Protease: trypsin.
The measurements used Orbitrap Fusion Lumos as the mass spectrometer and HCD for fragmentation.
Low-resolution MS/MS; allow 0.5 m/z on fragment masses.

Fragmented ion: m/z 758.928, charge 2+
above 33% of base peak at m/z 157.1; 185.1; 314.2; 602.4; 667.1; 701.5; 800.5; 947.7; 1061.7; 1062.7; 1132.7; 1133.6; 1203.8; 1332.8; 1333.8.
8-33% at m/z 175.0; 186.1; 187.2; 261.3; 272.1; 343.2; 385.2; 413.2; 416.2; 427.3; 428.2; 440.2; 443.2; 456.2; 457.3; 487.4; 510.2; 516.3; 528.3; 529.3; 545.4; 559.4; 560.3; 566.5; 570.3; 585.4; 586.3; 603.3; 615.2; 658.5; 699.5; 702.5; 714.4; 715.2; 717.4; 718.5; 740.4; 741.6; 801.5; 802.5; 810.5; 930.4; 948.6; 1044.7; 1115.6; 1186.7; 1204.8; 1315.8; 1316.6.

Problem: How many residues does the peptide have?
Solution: It contains 14 residues.

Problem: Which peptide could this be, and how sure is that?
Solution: AIEAANFVVGEIKR, probability 99%

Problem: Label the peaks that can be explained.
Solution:
| m/z | ion |
|---|---|
| 157.1 | a2 or y1-18 |
| 175.0 | y1 |
| 185.1 | b2 |
| 314.2 | b3 |
| 385.2 | b4 |
| 456.2 | b5 |
| 545.4 | y4 |
| 570.3 | b6 |
| 585.4 | y5-17 |
| 602.4 | y5 |
| 603.3 | y5 isotope |
| 667.1 | y12^2 |
| 699.5 | b7-18 |
| 701.5 | y6 |
| 702.5 | y6 isotope |
| 717.4 | b7 |
| 800.5 | y7 |
| 801.5 | y7 isotope |
| 947.7 | y8 |
| 948.6 | y8 isotope |
| 1061.7 | y9 |
| 1062.7 | y9 isotope |
| 1132.7 | y10 |
| 1133.6 | y10 isotope |
| 1186.7 | y11-17 or a12 |
| 1203.8 | y11 |
| 1204.8 | y11 isotope |
| 1315.8 | y12-17 |
| 1316.6 | y12-17 isotope |
| 1332.8 | y12 |
| 1333.8 | y12 isotope |

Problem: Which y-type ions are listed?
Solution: y1, y4, y5, y6, y7, y8, y9, y10, y11 and y12.

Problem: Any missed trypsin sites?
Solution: 1, on the C-terminal side of K13.

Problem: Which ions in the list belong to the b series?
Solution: b2, b3, b4, b5, b6 and b7.

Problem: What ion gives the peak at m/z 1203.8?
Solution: Identity of m/z 1203.8: y11 - the last 11 residues (AANFVVGEIKR), charge 1+.